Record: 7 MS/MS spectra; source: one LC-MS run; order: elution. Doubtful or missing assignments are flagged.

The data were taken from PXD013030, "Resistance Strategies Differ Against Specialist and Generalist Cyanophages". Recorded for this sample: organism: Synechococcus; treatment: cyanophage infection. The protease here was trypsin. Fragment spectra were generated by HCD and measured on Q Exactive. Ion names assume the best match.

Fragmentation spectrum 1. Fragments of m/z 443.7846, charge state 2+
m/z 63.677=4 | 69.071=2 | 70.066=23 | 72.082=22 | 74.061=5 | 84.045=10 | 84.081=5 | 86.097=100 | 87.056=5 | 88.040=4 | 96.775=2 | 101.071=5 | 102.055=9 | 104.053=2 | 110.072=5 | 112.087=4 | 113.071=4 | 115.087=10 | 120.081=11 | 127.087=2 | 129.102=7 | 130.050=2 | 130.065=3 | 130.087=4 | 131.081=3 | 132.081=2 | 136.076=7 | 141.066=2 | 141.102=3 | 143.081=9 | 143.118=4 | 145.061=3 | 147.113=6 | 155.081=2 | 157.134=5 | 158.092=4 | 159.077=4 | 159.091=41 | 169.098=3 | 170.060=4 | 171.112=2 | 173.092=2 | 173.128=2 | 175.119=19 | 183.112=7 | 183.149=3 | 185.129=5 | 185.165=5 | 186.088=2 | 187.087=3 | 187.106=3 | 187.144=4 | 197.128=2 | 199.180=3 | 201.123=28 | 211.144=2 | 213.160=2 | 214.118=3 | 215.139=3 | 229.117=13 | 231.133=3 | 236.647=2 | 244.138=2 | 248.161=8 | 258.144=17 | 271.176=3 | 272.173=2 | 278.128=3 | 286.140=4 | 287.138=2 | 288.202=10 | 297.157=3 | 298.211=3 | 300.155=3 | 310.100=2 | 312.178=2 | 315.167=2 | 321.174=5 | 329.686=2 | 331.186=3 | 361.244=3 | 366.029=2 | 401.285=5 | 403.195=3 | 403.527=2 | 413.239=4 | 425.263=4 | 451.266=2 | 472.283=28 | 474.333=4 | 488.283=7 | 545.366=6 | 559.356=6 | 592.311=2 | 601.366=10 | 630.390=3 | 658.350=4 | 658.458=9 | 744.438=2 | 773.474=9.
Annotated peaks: 147.113 -> y1, 248.161 -> y2, 361.244 -> y3, 474.333 -> y4, 545.366 -> y5, 658.458 -> y6, 773.474 -> y7, 229.117 -> b2, 413.239 -> b4, 129.102 -> y1-H2O, 130.087 -> y1-NH3, 231.133 -> y2-NH3, 201.123 -> a2, 298.211 -> internal LAL, 300.155 -> internal DLA, 74.061 -> Imm-T, 84.081 -> Imm-K-NH3, 86.097 -> Imm-L/I, 88.040 -> Imm-D
Likeliest peptide: LDLALITK
Probability: 0.95
Mass error: +1.3 ppm | Explained intensity: 34% | Bond coverage: 7 of 7

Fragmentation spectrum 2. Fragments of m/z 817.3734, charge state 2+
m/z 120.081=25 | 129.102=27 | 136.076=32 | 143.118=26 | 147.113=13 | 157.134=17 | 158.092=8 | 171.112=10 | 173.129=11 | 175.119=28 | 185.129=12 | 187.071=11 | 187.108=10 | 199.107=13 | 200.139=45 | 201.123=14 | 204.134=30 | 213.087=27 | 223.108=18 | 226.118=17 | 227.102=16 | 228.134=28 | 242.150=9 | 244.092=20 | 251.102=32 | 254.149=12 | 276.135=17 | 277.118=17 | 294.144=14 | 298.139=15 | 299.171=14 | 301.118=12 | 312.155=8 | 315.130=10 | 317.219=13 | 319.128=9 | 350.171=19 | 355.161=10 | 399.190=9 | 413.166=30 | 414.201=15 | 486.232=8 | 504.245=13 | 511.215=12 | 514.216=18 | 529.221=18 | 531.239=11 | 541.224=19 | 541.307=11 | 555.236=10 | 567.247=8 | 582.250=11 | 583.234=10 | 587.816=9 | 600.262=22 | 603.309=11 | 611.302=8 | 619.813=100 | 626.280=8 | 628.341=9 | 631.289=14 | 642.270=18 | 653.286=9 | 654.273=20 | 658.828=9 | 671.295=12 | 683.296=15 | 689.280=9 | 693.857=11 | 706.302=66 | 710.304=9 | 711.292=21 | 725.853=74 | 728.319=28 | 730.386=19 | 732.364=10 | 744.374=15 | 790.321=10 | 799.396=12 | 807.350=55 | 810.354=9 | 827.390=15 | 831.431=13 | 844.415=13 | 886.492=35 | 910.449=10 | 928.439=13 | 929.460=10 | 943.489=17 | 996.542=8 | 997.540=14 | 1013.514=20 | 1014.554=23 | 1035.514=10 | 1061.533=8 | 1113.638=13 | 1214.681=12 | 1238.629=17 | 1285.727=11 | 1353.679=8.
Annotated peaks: 294.144 -> y2, 706.302 -> y6, 807.350 -> y7, 228.134 -> b2, 299.171 -> b3, 414.201 -> b4, 529.221 -> b5, 600.262 -> b6, 671.295 -> b7, 728.319 -> b8, 827.390 -> b9, 928.439 -> b10, 276.135 -> y2-H2O, 277.118 -> y2-NH3, 689.280 -> y6-NH3, 790.321 -> y7-NH3, 511.215 -> b5-H2O, 582.250 -> b6-H2O, 653.286 -> b7-H2O, 710.304 -> b8-H2O, 200.139 -> a2, 799.396 -> a9, 298.139 -> internal PEA, 315.130 -> internal ADQ, 399.190 -> internal TPEA, 413.166 -> internal PEAD, 541.224 -> internal PEADQ, 120.081 -> Imm-F
Likeliest peptide: [Carbamidomethyl]-GIADDAAGVTPEADQF
Probability: 0.30
Other contenders: GIAD[Carbamidomethyl]DAAGVTPEADQF, probability 0.25
Same sequence; the site is what is uncertain.

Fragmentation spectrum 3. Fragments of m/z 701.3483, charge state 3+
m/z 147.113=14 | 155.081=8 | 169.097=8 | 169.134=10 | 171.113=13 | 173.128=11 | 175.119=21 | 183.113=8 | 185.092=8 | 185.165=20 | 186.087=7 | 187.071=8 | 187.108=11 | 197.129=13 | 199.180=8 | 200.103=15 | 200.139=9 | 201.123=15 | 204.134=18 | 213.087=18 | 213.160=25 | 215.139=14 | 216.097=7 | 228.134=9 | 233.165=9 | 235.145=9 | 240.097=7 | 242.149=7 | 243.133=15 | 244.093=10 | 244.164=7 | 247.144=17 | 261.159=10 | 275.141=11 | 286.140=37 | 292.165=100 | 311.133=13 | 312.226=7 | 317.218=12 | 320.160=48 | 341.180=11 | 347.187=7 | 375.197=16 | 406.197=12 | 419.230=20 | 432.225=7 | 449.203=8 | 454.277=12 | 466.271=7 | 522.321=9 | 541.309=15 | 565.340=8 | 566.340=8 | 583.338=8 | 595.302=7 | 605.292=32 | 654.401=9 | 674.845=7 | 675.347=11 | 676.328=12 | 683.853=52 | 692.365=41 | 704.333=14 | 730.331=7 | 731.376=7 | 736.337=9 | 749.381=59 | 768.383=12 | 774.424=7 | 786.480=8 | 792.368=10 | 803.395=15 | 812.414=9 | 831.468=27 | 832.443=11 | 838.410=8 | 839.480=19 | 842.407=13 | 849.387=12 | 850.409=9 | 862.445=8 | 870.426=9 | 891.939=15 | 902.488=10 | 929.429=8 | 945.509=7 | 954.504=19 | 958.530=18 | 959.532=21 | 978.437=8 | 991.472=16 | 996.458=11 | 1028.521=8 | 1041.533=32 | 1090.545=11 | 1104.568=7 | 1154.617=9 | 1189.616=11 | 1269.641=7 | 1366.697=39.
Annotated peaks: 147.113 -> y1, 204.134 -> y2, 317.218 -> y3, 454.277 -> y4, 541.309 -> y5, 839.480 -> y8, 954.504 -> y9, 1041.533 -> y10, 1154.617 -> y11, 1269.641 -> y12, 1366.697 -> y13, 683.853 -> y13^2, 842.407 -> y16^2, 891.939 -> y17^2, 320.160 -> b2, 419.230 -> b3, 605.292 -> b5, 736.337 -> b6, 187.108 -> y2-NH3, 674.845 -> y13-H2O^2, 292.165 -> a2, 286.140 -> internal VAD, 449.203 -> internal YVAD, 675.347 -> y13-H2O^2 iso1
Likeliest peptide: [Carbamidomethyl]-VYVADMPDLSDGQLSHIGK
Probability: 0.65

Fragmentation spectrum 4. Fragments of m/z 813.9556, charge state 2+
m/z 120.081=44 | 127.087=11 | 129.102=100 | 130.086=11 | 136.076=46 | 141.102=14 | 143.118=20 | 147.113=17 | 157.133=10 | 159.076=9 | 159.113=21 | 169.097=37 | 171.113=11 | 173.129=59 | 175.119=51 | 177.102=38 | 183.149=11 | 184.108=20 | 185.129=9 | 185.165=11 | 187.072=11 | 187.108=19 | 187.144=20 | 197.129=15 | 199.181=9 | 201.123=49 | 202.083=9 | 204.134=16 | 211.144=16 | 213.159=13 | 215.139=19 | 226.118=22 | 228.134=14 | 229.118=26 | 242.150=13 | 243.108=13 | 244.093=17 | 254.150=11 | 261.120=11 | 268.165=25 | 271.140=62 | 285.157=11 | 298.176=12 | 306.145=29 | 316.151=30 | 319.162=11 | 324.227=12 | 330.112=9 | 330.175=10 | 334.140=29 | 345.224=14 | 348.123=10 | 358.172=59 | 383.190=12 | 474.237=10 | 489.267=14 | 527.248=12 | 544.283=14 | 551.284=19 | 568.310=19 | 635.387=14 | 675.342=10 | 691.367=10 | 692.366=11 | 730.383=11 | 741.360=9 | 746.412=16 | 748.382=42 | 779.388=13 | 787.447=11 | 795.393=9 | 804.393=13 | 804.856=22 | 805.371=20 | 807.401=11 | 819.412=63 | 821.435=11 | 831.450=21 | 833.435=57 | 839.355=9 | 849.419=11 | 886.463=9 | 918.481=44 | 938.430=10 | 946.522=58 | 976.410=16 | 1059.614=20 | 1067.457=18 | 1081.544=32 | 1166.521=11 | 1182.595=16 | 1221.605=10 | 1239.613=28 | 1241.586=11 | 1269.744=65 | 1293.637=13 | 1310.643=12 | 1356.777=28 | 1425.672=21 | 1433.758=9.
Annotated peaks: 147.113 -> y1, 204.134 -> y2, 319.162 -> y3, 489.267 -> y5, 746.412 -> y8, 833.435 -> y9, 946.522 -> y10, 1059.614 -> y11, 1269.744 -> y13, 1356.777 -> y14, 271.140 -> b2, 358.172 -> b3, 568.310 -> b5, 130.086 -> y1-NH3, 187.108 -> y2-NH3, 551.284 -> b5-NH3, 129.102 -> a1, 330.175 -> a3, 298.176 -> internal SPL, 324.227 -> internal PLI
Likeliest peptide: [Carbamidomethyl]-VNSPLIISGSLGLDGK
Probability: 0.70

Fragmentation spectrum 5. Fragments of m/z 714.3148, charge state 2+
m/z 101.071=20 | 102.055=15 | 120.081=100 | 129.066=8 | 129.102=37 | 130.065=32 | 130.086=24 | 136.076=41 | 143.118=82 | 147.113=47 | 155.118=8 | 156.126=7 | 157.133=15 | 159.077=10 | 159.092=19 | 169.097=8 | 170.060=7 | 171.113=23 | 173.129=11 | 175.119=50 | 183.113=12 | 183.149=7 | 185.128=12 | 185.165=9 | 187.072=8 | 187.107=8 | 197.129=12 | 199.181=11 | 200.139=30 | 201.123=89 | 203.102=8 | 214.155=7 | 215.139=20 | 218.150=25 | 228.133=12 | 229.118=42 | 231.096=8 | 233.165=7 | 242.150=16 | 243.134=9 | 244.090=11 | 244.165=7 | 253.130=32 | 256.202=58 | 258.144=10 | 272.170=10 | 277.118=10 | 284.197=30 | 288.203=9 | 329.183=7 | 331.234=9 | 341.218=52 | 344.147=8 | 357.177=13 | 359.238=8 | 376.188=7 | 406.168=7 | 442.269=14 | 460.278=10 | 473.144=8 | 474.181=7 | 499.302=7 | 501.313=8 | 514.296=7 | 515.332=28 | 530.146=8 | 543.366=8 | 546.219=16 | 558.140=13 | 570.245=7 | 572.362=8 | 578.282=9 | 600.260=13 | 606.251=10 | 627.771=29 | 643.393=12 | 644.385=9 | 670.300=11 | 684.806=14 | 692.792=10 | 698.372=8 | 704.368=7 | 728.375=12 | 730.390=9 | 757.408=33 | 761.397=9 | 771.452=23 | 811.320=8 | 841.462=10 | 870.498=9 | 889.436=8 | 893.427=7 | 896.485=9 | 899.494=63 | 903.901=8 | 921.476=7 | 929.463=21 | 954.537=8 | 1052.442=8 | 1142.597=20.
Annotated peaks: 147.113 -> y1, 218.150 -> y2, 331.234 -> y3, 460.278 -> y4, 757.408 -> y7, 870.498 -> y8, 1052.442 -> y9, 600.260 -> y10^2, 229.118 -> b2, 376.188 -> b3, 558.140 -> b4, 129.102 -> y1-H2O, 130.086 -> y1-NH3, 200.139 -> y2-H2O, 442.269 -> y4-H2O, 201.123 -> a2, 530.146 -> a4, 102.055 -> Imm-E, 120.081 -> Imm-F
Likeliest peptide: DLFELPAEELAK and an iron(III) ion in place of three protons (+52.911 Da), position not fixed by the fragments
Probability: 0.90

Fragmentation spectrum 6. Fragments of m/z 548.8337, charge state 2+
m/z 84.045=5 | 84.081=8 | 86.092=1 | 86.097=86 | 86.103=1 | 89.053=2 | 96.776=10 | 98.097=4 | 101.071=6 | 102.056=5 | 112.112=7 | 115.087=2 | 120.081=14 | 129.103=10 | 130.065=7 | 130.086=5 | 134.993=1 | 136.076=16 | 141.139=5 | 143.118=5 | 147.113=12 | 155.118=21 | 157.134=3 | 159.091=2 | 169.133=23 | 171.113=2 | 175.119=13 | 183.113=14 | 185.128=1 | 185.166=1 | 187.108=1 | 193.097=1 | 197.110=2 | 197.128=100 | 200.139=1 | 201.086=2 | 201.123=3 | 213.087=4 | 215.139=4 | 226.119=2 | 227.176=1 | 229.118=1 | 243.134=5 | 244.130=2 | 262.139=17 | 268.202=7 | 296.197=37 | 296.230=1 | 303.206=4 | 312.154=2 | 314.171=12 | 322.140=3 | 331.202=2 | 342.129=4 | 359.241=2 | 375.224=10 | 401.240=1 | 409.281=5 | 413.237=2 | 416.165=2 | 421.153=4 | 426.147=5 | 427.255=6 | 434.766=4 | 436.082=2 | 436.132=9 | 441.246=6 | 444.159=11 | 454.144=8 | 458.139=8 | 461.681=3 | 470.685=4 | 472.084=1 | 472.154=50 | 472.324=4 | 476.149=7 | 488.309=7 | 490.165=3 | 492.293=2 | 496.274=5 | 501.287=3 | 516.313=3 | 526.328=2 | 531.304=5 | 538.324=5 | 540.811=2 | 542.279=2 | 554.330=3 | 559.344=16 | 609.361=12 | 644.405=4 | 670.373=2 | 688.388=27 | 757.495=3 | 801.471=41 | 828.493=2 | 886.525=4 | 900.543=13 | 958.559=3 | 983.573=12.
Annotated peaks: -
Likeliest peptide: not identified

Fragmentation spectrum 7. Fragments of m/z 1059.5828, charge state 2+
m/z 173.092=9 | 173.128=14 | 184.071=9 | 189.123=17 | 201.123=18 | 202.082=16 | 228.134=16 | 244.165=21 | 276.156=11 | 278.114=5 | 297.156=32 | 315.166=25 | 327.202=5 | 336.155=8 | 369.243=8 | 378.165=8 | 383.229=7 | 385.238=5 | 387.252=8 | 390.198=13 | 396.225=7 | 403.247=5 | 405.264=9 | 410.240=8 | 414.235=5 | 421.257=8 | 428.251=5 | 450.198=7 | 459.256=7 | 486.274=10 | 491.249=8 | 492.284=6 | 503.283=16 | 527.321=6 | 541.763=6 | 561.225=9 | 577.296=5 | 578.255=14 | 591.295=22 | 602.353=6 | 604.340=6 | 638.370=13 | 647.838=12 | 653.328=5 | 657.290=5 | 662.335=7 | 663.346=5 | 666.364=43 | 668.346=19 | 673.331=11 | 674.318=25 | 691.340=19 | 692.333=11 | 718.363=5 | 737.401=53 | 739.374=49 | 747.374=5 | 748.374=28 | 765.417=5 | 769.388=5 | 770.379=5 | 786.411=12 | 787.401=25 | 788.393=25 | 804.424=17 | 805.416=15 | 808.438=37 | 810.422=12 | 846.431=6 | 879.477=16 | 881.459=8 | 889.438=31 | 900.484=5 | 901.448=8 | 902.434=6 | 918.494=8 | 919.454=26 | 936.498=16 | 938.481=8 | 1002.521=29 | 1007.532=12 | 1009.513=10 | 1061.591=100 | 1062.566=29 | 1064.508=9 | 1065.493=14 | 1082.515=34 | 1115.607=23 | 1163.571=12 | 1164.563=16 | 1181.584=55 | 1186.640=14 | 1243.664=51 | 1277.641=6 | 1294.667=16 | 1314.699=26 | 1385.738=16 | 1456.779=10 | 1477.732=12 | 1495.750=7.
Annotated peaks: 244.165 -> y2, 459.256 -> y4, 788.393 -> y7, 889.438 -> y8, 1002.521 -> y9, 1115.607 -> y10, 1186.640 -> y11, 881.459 -> y17^2, 770.379 -> y7-H2O
Likeliest peptide: AVAIM[Oxidation]KAASAALITNTNSQPK via the M+2 peak
Probability: 0.60